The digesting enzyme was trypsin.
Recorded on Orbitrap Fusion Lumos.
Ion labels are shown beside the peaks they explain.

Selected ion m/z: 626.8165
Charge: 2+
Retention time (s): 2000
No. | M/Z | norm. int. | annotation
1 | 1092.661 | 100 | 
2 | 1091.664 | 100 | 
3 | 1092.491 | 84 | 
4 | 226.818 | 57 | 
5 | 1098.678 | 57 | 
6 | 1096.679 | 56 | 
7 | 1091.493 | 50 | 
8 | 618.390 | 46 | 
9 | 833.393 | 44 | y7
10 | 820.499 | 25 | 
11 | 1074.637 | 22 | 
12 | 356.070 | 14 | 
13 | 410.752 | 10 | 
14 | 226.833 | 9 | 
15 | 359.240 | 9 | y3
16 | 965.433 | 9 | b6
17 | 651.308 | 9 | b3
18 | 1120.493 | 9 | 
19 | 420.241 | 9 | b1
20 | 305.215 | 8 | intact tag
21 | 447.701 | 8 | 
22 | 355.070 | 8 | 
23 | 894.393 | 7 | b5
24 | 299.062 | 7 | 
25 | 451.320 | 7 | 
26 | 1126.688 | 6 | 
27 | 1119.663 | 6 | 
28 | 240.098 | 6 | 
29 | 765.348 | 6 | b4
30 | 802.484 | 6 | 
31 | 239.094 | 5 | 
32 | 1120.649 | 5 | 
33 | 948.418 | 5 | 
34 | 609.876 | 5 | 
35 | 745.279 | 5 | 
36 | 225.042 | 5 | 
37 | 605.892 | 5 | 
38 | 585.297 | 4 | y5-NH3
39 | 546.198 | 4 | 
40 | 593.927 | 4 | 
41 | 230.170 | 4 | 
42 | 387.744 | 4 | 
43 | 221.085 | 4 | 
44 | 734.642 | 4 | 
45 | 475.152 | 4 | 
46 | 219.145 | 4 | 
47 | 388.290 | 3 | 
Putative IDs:
1) (+304.21)-DAC(+57.02)NEALR [highly likely]
Mods: a TMTpro tag on the N-terminus and carbamidomethylation on C3
Error: -1.4 ppm
Matched intensity: 12%
Residues the ladder does not order: A2-C3, L7-R8